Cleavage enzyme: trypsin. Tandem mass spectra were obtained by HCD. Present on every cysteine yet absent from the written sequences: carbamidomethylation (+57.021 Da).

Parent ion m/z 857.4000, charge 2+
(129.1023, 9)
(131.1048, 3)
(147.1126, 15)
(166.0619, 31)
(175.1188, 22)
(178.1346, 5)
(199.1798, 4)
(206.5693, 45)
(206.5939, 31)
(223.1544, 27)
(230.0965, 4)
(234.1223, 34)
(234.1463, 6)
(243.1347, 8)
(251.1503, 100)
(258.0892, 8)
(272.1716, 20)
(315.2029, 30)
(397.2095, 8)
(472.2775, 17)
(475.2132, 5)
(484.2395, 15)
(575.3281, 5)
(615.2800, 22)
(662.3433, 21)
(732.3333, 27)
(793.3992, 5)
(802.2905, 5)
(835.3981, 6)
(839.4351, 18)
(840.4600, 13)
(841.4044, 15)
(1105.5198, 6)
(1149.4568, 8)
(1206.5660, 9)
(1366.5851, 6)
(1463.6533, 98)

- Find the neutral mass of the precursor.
  That works out to 1712.785 Da: (m/z − 1.00728) × 2.

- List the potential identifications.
  LHPCTSSGPDSPYPAK
Reliability: almost certain

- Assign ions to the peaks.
    251.15 b2
  1463.65 y14
  315.20 y3
  223.15 a2
  732.33 y14²⁺
  662.34 y6
  147.11 y1
  129.10 y1-H2O
  1206.57 y12
  258.09 internal PC
  1366.59 y13
  1105.52 y11
  575.33 y5
  230.10 internal PC-CO

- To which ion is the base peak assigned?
  The peak at m/z 251.1503 belongs to b2, i.e. the first 2 residues (LH), charge 1+.

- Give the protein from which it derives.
  Unconventional myosin-XIX (MYO19, Q96H55), residues 675 to 690.

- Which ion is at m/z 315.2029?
  m/z 315.2029 represents y3, namely the last 3 residues (PAK), charge 1+.

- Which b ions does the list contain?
  b2.